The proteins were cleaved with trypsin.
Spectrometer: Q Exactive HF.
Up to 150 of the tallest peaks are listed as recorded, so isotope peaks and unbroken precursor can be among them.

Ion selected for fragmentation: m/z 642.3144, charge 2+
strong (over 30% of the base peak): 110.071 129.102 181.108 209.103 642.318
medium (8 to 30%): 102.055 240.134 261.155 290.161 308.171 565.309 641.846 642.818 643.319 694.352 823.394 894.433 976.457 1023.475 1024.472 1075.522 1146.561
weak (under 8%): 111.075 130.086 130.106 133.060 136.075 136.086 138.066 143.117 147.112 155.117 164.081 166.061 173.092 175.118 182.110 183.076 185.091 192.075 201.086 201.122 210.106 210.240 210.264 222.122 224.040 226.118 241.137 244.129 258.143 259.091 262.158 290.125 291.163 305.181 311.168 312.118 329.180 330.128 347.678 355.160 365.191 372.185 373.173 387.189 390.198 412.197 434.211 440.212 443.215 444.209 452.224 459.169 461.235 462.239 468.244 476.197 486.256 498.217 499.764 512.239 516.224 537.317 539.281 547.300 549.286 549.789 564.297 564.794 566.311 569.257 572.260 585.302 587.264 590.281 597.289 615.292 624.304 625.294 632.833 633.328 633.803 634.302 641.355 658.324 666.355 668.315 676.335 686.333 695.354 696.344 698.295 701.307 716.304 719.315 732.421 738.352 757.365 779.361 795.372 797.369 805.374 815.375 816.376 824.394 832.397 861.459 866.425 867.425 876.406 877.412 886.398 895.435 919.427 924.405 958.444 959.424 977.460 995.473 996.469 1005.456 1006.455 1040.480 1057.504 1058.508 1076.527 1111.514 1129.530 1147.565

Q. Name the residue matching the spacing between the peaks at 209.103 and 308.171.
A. gap=99.068; residue=valine (V); residue mass=99.068

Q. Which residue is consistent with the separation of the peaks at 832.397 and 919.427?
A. The interval measures 87.030 and matches serine (S), residue mass 87.032.

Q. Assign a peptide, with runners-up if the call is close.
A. {"HAVGSLEEAEKN": "very high, 99%"}

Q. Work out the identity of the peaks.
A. 133.060 (y_1); 261.155 (y_2); 390.198 (y_3); 461.235 (y_4); 590.281 (y_5); 719.315 (y_6); 832.397 (y_7); 919.427 (y_8); 976.457 (y_9); 1075.522 (y_10); 1146.561 (y_11); 209.103 (b_2); 308.171 (b_3); 365.191 (b_4); 452.224 (b_5); 565.309 (b_6); 694.352 (b_7); 347.678 (b_7^2); 823.394 (b_8); 412.197 (b_8^2); 894.433 (b_9); 1023.475 (b_10); 512.239 (b_10^2); 244.129 (y_2-17); 372.185 (y_3-18); 373.173 (y_3-17); 444.209 (y_4-17); 572.260 (y_5-18); 701.307 (y_6-18); 815.375 (y_7-17); 958.444 (y_9-18); 959.424 (y_9-17); 1057.504 (y_10-18); 1058.508 (y_10-17); 1129.530 (y_11-17); 290.161 (b_3-18); 434.211 (b_5-18); 547.300 (b_6-18); 676.335 (b_7-18); 805.374 (b_8-18); 1005.456 (b_10-18); 181.108 (a_2); 537.317 (a_6); 666.355 (a_7); 995.473 (a_10); 633.803 (precursor-17^2); 642.318 (precursor^2); 173.092 (int(EA-28)); 183.076 (int(EA-18)); 201.086 (int(EA)); 201.122 (int(SL)); 240.134 (int(EK-18)); 258.143 (int(EK)); 259.091 (int(EE)); 311.168 (int(AEK-18)); 312.118 (int(EEA-18)); 329.180 (int(AEK)); 330.128 (int(EEA)); 387.189 (int(GSLE)); 443.215 (int(LEEA)); 459.169 (int(EEAE)); 102.055 (immonium E); 110.071 (immonium H); 111.075 (immonium H iso1); 182.110 (a_2 iso1); 210.106 (b_2 iso1); 241.137 (int(EK-18) iso1); 262.158 (y_2 iso1); 291.163 (b_3-18 iso1); 462.239 (y_4 iso1); 566.311 (b_6 iso1); 634.302 (precursor-17^2 iso1); 642.818 (precursor^2 iso1); 643.319 (precursor^2 iso2); 695.354 (b_7 iso1); 816.376 (y_7-17 iso1); 824.394 (b_8 iso1); 895.435 (b_9 iso1); 977.460 (y_9 iso1); 996.469 (a_10 iso1); 1006.455 (b_10-18 iso1); 1024.472 (b_10 iso1); 1076.527 (y_10 iso1); 1147.565 (y_11 iso1)

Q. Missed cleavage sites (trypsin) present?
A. missed=1; after K11.

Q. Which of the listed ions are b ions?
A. b2, b3, b4, b5, b6, b7, b8, b9 and b10.

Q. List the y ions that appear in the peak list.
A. y1, y2, y3, y4, y5, y6, y7, y8, y9, y10 and y11.

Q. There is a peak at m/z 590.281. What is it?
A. The peak at m/z 590.281 is the ion y_5, which here means the last 5 residues (EAEKN), charge 1+.